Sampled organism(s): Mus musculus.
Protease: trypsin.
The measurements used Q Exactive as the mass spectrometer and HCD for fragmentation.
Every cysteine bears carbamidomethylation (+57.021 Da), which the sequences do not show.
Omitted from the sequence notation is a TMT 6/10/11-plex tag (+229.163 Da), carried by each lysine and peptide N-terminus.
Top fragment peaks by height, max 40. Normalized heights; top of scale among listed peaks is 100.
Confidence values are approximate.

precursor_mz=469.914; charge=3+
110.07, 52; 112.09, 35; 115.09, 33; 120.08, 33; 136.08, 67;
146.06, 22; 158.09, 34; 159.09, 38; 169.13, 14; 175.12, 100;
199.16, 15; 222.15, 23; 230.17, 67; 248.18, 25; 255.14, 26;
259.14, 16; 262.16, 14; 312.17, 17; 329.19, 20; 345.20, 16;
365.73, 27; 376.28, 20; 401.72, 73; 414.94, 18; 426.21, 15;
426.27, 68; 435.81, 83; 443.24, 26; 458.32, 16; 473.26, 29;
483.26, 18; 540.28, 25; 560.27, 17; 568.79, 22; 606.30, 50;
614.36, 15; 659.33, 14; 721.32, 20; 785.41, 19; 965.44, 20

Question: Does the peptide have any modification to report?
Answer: The answer is no.

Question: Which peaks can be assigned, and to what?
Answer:
y1+ 175.12
y3+ 329.19
y4+ 443.24
y5+ 606.30
y6+ 721.32
y8+ 965.44
b2++ 222.15
b5++ 401.72
b6++ 483.26
b7++ 540.28
b8++ 568.79
y1-NH3+ 158.09
y2-NH3+ 255.14
y3-NH3+ 312.17
y4-NH3+ 426.21
b2-NH3+ 426.27
b3-NH3++ 262.16
b5-NH3+ 785.41
b8-NH3++ 560.27
imm R-NH3 112.09
imm F 120.08
imm Y 136.08
intact tag 230.17

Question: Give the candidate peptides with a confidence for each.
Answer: GRPFDYNGPR [very strong, 99%]

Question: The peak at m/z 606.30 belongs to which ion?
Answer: m/z 606.30 corresponds to y5+, i.e. the last 5 residues (YNGPR), charge 1+.

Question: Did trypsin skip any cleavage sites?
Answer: None present.

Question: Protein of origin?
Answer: Protein disulfide-isomerase A4 (Pdia4, P08003), residues 254 to 263.

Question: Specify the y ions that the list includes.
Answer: y1, y3, y4, y5, y6 and y8.